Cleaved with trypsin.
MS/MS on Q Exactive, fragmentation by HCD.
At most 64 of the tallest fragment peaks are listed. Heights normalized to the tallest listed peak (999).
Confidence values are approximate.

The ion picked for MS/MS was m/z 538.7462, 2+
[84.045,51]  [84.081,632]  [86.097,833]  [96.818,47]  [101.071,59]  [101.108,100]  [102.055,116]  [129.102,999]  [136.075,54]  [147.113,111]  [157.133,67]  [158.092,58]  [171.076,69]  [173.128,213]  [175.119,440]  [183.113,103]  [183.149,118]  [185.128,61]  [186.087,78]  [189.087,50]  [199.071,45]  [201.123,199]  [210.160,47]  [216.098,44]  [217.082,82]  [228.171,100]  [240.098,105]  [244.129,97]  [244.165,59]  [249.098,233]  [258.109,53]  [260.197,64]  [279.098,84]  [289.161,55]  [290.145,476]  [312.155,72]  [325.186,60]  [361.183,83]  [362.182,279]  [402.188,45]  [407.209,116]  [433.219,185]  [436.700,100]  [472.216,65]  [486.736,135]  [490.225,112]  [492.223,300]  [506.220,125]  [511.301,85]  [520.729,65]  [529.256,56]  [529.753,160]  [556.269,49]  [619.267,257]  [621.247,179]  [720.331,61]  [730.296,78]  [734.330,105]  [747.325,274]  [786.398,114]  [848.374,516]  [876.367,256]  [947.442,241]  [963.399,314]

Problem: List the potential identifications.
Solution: LSEQET(fo)GER
Match probability: 0.90

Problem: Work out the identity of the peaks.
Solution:
* 86.097 = imm L/I
* 175.119 = y1
* 963.399 = y8
* 747.325 = y6
* 619.267 = y5
* 876.367 = y7
* 173.128 = a2
* 201.123 = b2
* 102.055 = imm E
* 490.225 = y4
* 183.113 = b2-H2O
* 361.183 = y3
* 730.296 = y6-NH3
* 312.155 = b3-H2O
* 472.216 = y4-H2O
* 101.071 = imm Q
* 158.092 = y1-NH3
* 84.045 = imm E-H2O

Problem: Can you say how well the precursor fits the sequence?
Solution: The expected m/z is 538.7464, making the error -0.3 ppm.

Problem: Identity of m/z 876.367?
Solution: m/z 876.367 is y7: the last 7 residues (EQETGER), charge 1+.